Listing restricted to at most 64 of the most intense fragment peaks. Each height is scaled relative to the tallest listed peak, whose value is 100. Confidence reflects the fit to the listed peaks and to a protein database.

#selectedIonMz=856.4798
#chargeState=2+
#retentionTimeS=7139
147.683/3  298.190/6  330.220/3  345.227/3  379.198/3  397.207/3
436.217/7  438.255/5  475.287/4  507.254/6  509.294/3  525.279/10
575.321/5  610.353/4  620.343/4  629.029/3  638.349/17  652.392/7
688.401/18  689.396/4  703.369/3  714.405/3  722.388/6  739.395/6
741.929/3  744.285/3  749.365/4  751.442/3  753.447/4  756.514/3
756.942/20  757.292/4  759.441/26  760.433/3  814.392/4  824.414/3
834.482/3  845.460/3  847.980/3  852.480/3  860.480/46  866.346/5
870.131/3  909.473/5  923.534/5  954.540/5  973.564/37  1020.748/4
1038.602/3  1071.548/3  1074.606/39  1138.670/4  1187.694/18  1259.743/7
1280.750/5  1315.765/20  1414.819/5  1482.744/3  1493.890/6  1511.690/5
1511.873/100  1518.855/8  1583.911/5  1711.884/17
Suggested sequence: EAPVGALTLTALTEGIR - 99%
Molecular formula: C75H130N20O25
Theoretical neutral mass: 1710.9516 Da
Bonds covered: 10 of 16
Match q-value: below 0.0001
Species: Homo sapiens
Precursor neutral mass: 1710.945 Da
Ions assigned: 345.23 (y3), 379.20 (b4-H2O), 397.21 (b4), 436.22 (b5-H2O), 507.25 (b6-H2O), 610.35 (a7), 620.34 (b7-H2O), 638.35 (b7), 688.40 (y6), 739.40 (b8), 759.44 (y7), 852.48 (b9), 860.48 (y8), 973.56 (y9), 1074.61 (y10), 1187.69 (y11), 1315.77 (y13), 1414.82 (y14), 1511.87 (y15)

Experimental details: This one is from Homo sapiens. The sample: material: esophageal biopsy. Proteins were subjected to digestion with trypsin. Instrument = timsTOF Pro 2.